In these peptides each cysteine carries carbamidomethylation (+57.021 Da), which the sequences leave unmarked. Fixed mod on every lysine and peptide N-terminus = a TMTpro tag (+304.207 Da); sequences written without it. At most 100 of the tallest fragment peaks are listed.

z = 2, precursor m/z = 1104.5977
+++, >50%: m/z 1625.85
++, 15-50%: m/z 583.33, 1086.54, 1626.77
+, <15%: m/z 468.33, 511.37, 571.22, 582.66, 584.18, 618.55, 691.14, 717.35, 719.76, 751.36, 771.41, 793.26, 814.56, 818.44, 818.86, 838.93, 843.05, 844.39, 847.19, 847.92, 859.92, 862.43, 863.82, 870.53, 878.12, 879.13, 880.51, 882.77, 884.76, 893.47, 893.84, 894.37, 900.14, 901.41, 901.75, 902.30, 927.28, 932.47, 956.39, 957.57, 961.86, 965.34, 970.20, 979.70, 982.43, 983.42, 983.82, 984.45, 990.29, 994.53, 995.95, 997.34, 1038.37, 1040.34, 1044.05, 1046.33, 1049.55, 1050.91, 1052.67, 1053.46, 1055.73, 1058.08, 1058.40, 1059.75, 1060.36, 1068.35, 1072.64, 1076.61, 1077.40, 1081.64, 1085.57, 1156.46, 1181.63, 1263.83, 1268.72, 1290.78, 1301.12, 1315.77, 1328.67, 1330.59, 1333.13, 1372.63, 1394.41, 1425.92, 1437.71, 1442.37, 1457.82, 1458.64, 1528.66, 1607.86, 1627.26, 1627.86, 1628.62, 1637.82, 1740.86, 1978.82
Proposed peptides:
#1 YDPAEFEPALAELLAVR - 99%
Theoretical neutral mass: 2207.1799 Da
Precursor mass error: +0.4 ppm
Explained intensity: 44%
Protein match: Alpha-N-acetylglucosaminidase (KY5_6565c, A0A291QJF1)
Protein positions: 529-545
Taxon: Streptomyces formicae
Stretches of unproven order: P3-A4, P8-L10, A11-E12, L13-R17
What each peak is:
1625.85 y15
583.33 b2
1626.77 y15 iso1
1052.67 y10
1156.46 b7
1740.86 y16
880.51 b5
1328.67 y12
1181.63 y11
1637.82 b12
862.43 b5-H2O
1457.82 y13
584.18 b2 iso1
468.33 b1
751.36 b4
1437.71 b10
771.41 y7
1458.64 y13 iso1
1607.86 y15-H2O

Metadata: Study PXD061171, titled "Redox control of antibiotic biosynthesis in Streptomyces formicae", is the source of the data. This one is from Streptomyces formicae. Sample details: material: whole-cell biomass; medium: SFM agar; time: 5 days growth. Proteins were cut into peptides with trypsin. Fragmentation: CID; instrument: Orbitrap Eclipse. Fragments were measured at unit resolution, so match them within 0.5 m/z.